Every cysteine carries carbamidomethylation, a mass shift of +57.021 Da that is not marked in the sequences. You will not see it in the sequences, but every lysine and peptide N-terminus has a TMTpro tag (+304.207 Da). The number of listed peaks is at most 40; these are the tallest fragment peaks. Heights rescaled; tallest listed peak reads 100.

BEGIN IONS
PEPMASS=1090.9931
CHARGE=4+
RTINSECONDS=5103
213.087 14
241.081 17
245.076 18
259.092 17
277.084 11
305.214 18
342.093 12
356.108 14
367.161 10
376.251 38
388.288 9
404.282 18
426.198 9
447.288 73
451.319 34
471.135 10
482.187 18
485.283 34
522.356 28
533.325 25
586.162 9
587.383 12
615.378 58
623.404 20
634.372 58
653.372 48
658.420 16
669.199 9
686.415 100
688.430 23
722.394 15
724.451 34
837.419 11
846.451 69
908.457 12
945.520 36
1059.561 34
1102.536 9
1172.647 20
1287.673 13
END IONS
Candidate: VETPDVNLDQEEEIQMETDEGQGGVNGHADS[Phospho]PAPVNR (90%)
Modified residues: phosphorylation on S31; Molecular formula: C170[13C]7H280N49[15N]2O73PS; Monoisotopic mass: 4359.9399 Da; Mass error: +0.8 ppm; Explained intensity: 42%; Backbone bonds with an ion: 10 of 36; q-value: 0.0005; Species: Mus musculus; Order taken from the database: P4-D5, Q10-S31, P32-A33, P34-R37
Interpreted peaks: tag ion at 305.214 | b1 at 404.282 | internal PDVN at 426.198 | y4 at 485.283 | b2 at 533.325 | b3 at 634.372 | y6 at 653.372 | y7-H3PO4 at 722.394 | y8-H3PO4 at 837.419 | b5 at 846.451 | y9-H3PO4 at 908.457 | b6 at 945.520 | b7 at 1059.561 | y11-H3PO4 at 1102.536 | b8 at 1172.647 | b9 at 1287.673

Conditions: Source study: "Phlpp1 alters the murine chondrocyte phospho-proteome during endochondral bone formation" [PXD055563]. The biological material was derived from Mus musculus. Experimental condition: material: chondrocytes; extract: phosphopeptide enriched (Fe-NTA); fraction: 02. Protease: trypsin. Mass spectrometer: Orbitrap Fusion Lumos.